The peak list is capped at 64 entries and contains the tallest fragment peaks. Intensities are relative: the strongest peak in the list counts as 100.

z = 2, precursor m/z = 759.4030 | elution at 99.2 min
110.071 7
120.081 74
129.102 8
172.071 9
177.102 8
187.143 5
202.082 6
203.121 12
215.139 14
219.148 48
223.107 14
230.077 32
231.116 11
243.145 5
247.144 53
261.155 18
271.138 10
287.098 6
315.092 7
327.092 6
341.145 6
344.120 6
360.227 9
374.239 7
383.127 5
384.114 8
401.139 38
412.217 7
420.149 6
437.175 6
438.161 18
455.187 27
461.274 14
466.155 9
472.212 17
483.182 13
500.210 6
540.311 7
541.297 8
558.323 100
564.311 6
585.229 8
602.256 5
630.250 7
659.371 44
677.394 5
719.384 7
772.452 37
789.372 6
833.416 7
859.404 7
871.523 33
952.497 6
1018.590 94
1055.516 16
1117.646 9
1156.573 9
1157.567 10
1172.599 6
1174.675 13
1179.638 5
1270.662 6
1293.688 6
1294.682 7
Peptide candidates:
- NDNGVFVLTPSLNK	very strong
Formula: C67H108N18O22
Calculated mass: 1516.7886 Da
Precursor error: +1.9 ppm
Intensity explained: 75%
Cleavages seen: 11 of 13
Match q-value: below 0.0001
Taxon: Bacillus atrophaeus
Peaks accounted for:
120.081 → imm F
129.102 → y1-H2O
172.071 → NG internal
187.143 → LT-CO internal
202.082 → a2
215.139 → LT internal
219.148 → VF-CO internal
230.077 → b2
243.145 → y2-H2O
247.144 → VF internal
261.155 → y2
271.138 → NGV internal
287.098 → DNG internal
327.092 → b3-NH3
344.120 → b3
360.227 → FVL internal
374.239 → y3
383.127 → b4-H2O
384.114 → b4-NH3
401.139 → b4
412.217 → PSLN internal
461.274 → y4
472.212 → a5
483.182 → b5-NH3
500.210 → b5
540.311 → y5-H2O
541.297 → y5-NH3
558.323 → y5
630.250 → b6-NH3
659.371 → y6
772.452 → y7
871.523 → y8
1018.590 → y9
1174.675 → y11

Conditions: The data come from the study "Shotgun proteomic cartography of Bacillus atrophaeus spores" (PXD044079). The sample was obtained from Bacillus atrophaeus ATCC 9372. Recorded for this sample: strain: ATCC 9372; material: spores; extract: SDS-PAGE single band, trypsin digest. Proteolytic enzyme: trypsin. Instrument used: Q Exactive HF.